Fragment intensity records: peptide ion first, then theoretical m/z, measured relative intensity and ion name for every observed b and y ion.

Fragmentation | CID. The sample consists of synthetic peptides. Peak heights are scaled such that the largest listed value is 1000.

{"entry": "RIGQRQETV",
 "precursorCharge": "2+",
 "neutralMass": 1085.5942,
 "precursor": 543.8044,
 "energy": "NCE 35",
 "ions": [[219.1339, 48, "y2"], [270.1924, 63, "b2"], [306.1904, 159, "b5^2"], [327.2139, 48, "b3"], [370.2197, 95, "b6^2"], [434.7410, 1000, "b7^2"], [455.2725, 190, "b4"], [465.7538, 190, "y8^2"], [476.2351, 222, "y4"], [485.2649, 683, "b8^2"], [611.3736, 79, "b5"], [632.3362, 32, "y5"], [760.3948, 32, "y6"], [817.4163, 143, "y7"], [930.5003, 175, "y8"]]}

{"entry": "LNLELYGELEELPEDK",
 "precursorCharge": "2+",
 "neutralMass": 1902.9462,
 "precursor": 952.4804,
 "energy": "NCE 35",
 "ions": [[470.2609, 98, "b4"], [486.7478, 33, "y8^2"], [488.2351, 935, "y4"], [583.3450, 98, "b5"], [601.3192, 197, "y5"], [661.3115, 33, "y11^2"], [730.3618, 148, "y6"], [746.4083, 115, "b6"], [803.4298, 49, "b7"], [838.9169, 66, "y14^2"], [859.4044, 197, "y7"], [932.4724, 197, "b8"], [972.4884, 131, "y8"], [1045.5564, 98, "b9"], [1101.5310, 49, "y9"], [1158.5525, 394, "y10"], [1174.5990, 115, "b10"], [1303.6416, 295, "b11"], [1321.6158, 213, "y11"], [1416.7257, 1000, "b12"], [1434.6998, 82, "y12"], [1563.7424, 33, "y13"], [1676.8265, 16, "y14"], [1757.8480, 33, "b15"]]}

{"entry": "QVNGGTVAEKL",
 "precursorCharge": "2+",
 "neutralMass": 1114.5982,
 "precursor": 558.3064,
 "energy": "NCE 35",
 "ions": [[228.1343, 197, "b2"], [260.1969, 738, "y2"], [342.1772, 82, "b3"], [389.2395, 312, "y3"], [399.1987, 66, "b4"], [444.7429, 148, "y9^2"], [460.2766, 1000, "y4"], [492.7591, 426, "b10^2"], [494.2771, 66, "y10^2"], [656.3362, 66, "b7"], [660.3926, 131, "y6"], [717.4141, 197, "y7"], [727.3734, 33, "b8"], [774.4356, 246, "y8"], [856.4159, 295, "b9"], [888.4785, 803, "y9"]]}

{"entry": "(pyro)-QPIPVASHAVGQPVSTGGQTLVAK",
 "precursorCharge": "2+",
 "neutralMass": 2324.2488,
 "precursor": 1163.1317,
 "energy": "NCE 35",
 "ions": [[419.2289, 20, "b4"], [430.3024, 30, "y4"], [518.2973, 200, "b5"], [531.3501, 50, "y5"], [589.3344, 80, "b6"], [633.3355, 10, "b13^2"], [659.4086, 30, "y6"], [676.3665, 40, "b7"], [682.8697, 20, "b14^2"], [716.4301, 60, "y7"], [726.3857, 50, "b15^2"], [756.9227, 20, "y16^2"], [773.4516, 160, "y8"], [776.9095, 20, "b16^2"], [805.4203, 30, "b17^2"], [813.4254, 340, "b8"], [825.4521, 110, "y17^2"], [868.9681, 50, "y18^2"], [874.4993, 140, "y9"], [884.4625, 700, "b9"], [897.9603, 10, "b19^2"], [904.4867, 130, "y19^2"], [948.4841, 60, "b20^2"], [961.5313, 470, "y10"], [983.5309, 1000, "b10"], [1002.5472, 540, "y21^2"], [1005.0262, 20, "b21^2"], [1040.5524, 240, "b11"], [1054.5604, 10, "b22^2"], [1059.0894, 60, "y22^2"], [1060.5997, 40, "y11"], [1090.0790, 30, "b23^2"], [1107.6157, 20, "y23^2"], [1168.6110, 580, "b12"], [1265.6637, 20, "b13"], [1285.7111, 70, "y13"], [1342.7325, 960, "y14"], [1364.7321, 560, "b14"], [1441.8009, 390, "y15"], [1451.7642, 90, "b15"], [1512.8380, 360, "y16"], [1552.8118, 80, "b16"], [1609.8333, 40, "b17"], [1649.8970, 150, "y17"], [1666.8547, 40, "b18"], [1736.9290, 140, "y18"], [1794.9133, 60, "b19"], [1807.9661, 120, "y19"], [1895.9611, 30, "b20"]]}

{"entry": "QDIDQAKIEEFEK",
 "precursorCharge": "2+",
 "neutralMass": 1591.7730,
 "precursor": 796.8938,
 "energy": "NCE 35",
 "ions": [[244.0928, 37, "b2"], [276.1554, 62, "y2"], [357.1768, 74, "b3"], [400.2009, 25, "b7^2"], [423.2238, 247, "y3"], [456.7429, 37, "b8^2"], [461.7477, 37, "y7^2"], [472.2038, 86, "b4"], [497.2662, 49, "y8^2"], [521.2642, 37, "b9^2"], [552.2664, 432, "y4"], [561.2955, 395, "y9^2"], [585.7855, 111, "b10^2"], [600.2624, 49, "b5"], [618.8090, 148, "y10^2"], [659.3197, 123, "b11^2"], [671.2995, 86, "b6"], [675.3510, 1000, "y11^2"], [681.3090, 370, "y5"], [723.8410, 321, "b12^2"], [732.8644, 469, "y12^2"], [912.4785, 86, "b8"], [922.4880, 222, "y7"], [993.5251, 210, "y8"], [1041.5211, 86, "b9"], [1121.5837, 235, "y9"], [1170.5637, 74, "b10"], [1236.6107, 161, "y10"], [1317.6321, 37, "b11"], [1349.6947, 49, "y11"], [1446.6747, 86, "b12"], [1464.7217, 259, "y12"]]}

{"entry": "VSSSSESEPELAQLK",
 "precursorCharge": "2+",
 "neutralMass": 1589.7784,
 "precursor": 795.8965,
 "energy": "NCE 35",
 "ions": [[260.1969, 80, "y2"], [274.1397, 10, "b3"], [361.1718, 20, "b4"], [388.2554, 170, "y3"], [399.7396, 20, "y7^2"], [448.2038, 20, "b5"], [459.2926, 400, "y4"], [464.2609, 20, "y8^2"], [507.7769, 10, "y9^2"], [572.3766, 240, "y5"], [577.2464, 130, "b6"], [615.8143, 50, "y11^2"], [659.3303, 50, "y12^2"], [664.2784, 100, "b7"], [701.4192, 50, "y6"], [702.8463, 200, "y13^2"], [746.3623, 150, "y14^2"], [798.4720, 190, "y7"], [927.5146, 450, "y8"], [1014.5466, 1000, "y9"], [1019.4164, 70, "b10"], [1132.5005, 220, "b11"], [1143.5892, 300, "y10"], [1203.5376, 170, "b12"], [1230.6212, 240, "y11"], [1317.6532, 90, "y12"], [1331.5962, 140, "b13"], [1404.6853, 50, "y13"], [1444.6802, 130, "b14"]]}

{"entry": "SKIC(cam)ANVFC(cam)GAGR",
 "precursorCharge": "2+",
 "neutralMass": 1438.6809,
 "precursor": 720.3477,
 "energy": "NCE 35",
 "ions": [[216.1343, 87, "b2"], [329.2183, 217, "b3"], [360.1990, 130, "y4"], [489.2490, 130, "b4"], [520.2296, 261, "y5"], [556.2422, 87, "y10^2"], [560.2861, 130, "b5"], [612.7842, 174, "y11^2"], [667.2980, 739, "y6"], [674.3290, 261, "b6"], [676.8317, 261, "y12^2"], [766.3665, 261, "y7"], [773.3975, 174, "b7"], [880.4094, 478, "y8"], [920.4658, 87, "b8"], [951.4465, 435, "y9"], [1080.4965, 87, "b9"], [1111.4772, 1000, "y10"], [1208.5551, 87, "b11"], [1224.5613, 565, "y11"], [1265.5765, 87, "b12"]]}

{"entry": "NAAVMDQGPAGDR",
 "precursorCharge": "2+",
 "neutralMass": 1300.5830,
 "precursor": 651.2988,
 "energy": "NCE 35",
 "ions": [[186.0873, 40, "b2"], [257.1244, 250, "b3"], [290.1459, 30, "y2"], [347.1674, 130, "y3"], [356.1928, 290, "b4"], [473.7060, 30, "y9^2"], [487.2333, 120, "b5"], [515.2573, 240, "y5"], [523.2402, 110, "y10^2"], [558.7587, 260, "y11^2"], [572.2787, 470, "y6"], [594.2773, 20, "y12^2"], [602.2603, 140, "b6"], [700.3373, 170, "y7"], [730.3188, 190, "b7"], [787.3403, 130, "b8"], [815.3642, 410, "y8"], [946.4047, 1000, "y9"], [955.4302, 90, "b10"], [1012.4517, 30, "b11"], [1045.4731, 420, "y10"], [1116.5103, 110, "y11"], [1127.4786, 40, "b12"]]}

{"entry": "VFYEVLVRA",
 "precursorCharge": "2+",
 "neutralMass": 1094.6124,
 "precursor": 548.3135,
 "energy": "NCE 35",
 "ions": [[246.1561, 110, "y2"], [247.1441, 80, "b2"], [343.7134, 10, "y6^2"], [345.2245, 90, "y3"], [410.2074, 40, "b3"], [458.3085, 130, "y4"], [498.7793, 130, "y8^2"], [503.7896, 1000, "b8^2"], [539.2500, 280, "b4"], [557.3770, 80, "y5"], [638.3184, 80, "b5"], [686.4196, 60, "y6"], [751.4025, 80, "b6"], [849.4828, 280, "y7"], [850.4709, 180, "b7"], [996.5513, 10, "y8"]]}

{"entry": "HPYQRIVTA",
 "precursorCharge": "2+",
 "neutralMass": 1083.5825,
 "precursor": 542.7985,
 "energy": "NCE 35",
 "ions": [[191.1026, 40, "y2"], [235.1190, 420, "b2"], [341.6746, 10, "b5^2"], [398.1823, 30, "b3"], [425.7427, 10, "y7^2"], [447.7509, 180, "b7^2"], [474.2691, 1000, "y8^2"], [498.2747, 300, "b8^2"], [526.2408, 20, "b4"], [559.3562, 20, "y5"], [687.4148, 190, "y6"], [850.4781, 580, "y7"], [894.4944, 20, "b7"], [947.5309, 300, "y8"]]}

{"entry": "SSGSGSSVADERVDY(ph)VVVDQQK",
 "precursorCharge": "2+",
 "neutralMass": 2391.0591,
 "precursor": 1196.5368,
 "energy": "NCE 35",
 "ions": [[403.2299, 260, "y3"], [463.1783, 30, "b6"], [518.2569, 820, "y4"], [550.2103, 20, "b7"], [610.2811, 20, "b13^2"], [617.3253, 610, "y5"], [649.2787, 100, "b8"], [667.7946, 40, "b14^2"], [714.8478, 10, "y11^2"], [716.3937, 450, "y6"], [720.3159, 30, "b9"], [779.3691, 90, "y12^2"], [789.3094, 20, "b15^2"], [815.4622, 240, "y7"], [835.3428, 340, "b10"], [836.8826, 160, "y13^2"], [838.8436, 50, "b16^2"], [872.4011, 210, "y14^2"], [888.3778, 30, "b17^2"], [921.9353, 170, "y15^2"], [937.9120, 90, "b18^2"], [964.3854, 60, "b11"], [965.4513, 170, "y16^2"], [995.4255, 120, "b19^2"], [1008.9673, 170, "y17^2"], [1037.4780, 140, "y18^2"], [1058.4918, 730, "y8"], [1059.4548, 210, "b20^2"], [1080.9941, 150, "y19^2"], [1109.5048, 820, "y20^2"], [1120.4866, 330, "b12"], [1123.4841, 220, "b21^2"], [1153.0209, 70, "y21^2"], [1173.5188, 190, "y9"], [1219.5549, 210, "b13"], [1272.5872, 120, "y10"], [1334.5819, 1000, "b14"], [1428.6882, 140, "y11"], [1557.7308, 580, "y12"], [1577.6116, 230, "b15"], [1672.7578, 100, "y13"], [1676.6799, 320, "b16"], [1743.7949, 180, "y14"], [1775.7484, 590, "b17"], [1874.8168, 770, "b18"], [1929.8954, 10, "y16"], [1989.8438, 830, "b19"]]}